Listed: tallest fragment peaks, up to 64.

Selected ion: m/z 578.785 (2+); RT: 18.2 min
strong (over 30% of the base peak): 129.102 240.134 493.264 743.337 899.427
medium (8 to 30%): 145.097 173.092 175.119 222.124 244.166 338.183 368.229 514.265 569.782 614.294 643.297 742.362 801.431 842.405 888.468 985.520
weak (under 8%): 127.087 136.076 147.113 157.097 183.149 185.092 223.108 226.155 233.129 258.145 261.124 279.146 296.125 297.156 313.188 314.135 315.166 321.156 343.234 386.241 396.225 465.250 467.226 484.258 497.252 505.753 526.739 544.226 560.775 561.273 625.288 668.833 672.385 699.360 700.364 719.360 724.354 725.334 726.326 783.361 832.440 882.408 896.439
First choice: EKGVEFEYR (confidence 0.99)
Calculated monoisotopic mass: 1155.5560 Da
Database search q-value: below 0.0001
Observed mass: 1155.555 Da
Stretches of unproven order: none
Identified fragments:
  899.427 y7
  129.102 internal GV-CO
  743.337 y5
  240.134 b2-H2O
  569.782 parent-H2O^2+
  614.294 y4
  338.183 y2
  514.265 y8^2+
  842.405 y6
  175.119 y1
  297.156 b3-H2O
  136.076 immonium Y
  467.226 y3
  396.225 b4-H2O
  157.097 internal GV
  315.166 b3
  258.145 b2
  321.156 y2-NH3
  505.753 y8-NH3^2+
  882.408 y7-NH3
Probably mixed in: ATPSETEVVPK, charge 2, m/z 579.31; its peaks: y1 147.113, b2 173.092, y2 244.166, y3 343.234, y7 801.431, y8 888.468, y9 985.520

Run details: The sample was prepared from Arabidopsis thaliana. Sample details: material: whole seedlings; time: 11 days old. Protease for the digest: trypsin. Precursors were fragmented using HCD; instrument: Orbitrap Fusion Lumos.